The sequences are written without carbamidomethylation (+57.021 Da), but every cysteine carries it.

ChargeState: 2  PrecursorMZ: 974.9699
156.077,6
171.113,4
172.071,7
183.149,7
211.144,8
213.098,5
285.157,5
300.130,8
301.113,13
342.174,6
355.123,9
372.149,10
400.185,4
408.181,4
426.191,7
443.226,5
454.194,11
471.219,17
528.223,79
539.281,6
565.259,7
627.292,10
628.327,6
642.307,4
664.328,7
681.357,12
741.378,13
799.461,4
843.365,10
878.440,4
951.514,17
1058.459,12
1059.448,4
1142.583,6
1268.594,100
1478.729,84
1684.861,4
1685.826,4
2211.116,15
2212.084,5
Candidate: VANGEPLPLSQSEVPMSGH - 99%
Modified residues: none
Theoretical neutral mass: 1947.9360 Da
Precursor mass error: -5.5 ppm
Bond coverage: 12 of 18
Termini: one end was not made by the enzyme
Residues the ladder does not order: V1-A2, P6-L7, P8-L9, S10-Q11, S12-E13, P15-M16
What each peak is:
m/z 156.08: y1
m/z 171.11: b2
m/z 172.07: internal-NG
m/z 183.15: internal-PL-28
m/z 211.14: internal-PL
m/z 213.10: y2
m/z 285.16: b3
m/z 300.13: y3
m/z 301.11: internal-NGE
m/z 342.17: b4
m/z 372.15: internal-ANGE
m/z 443.23: a5
m/z 454.19: b5-17
m/z 471.22: b5
m/z 528.22: y5
m/z 627.29: y6
m/z 642.31: internal-PLSQSE
m/z 664.33: b7-17
m/z 681.36: b7
m/z 843.37: y8
m/z 1058.46: y10
m/z 1268.59: y12
m/z 1478.73: y14

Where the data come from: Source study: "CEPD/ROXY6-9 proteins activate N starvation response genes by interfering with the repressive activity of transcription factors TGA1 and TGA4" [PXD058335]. The origin of the sample is Arabidopsis thaliana. Digestion protease: trypsin. Analysis was carried out on Q Exactive HF. The software merged each recognised isotope cluster into one peak at charge 1.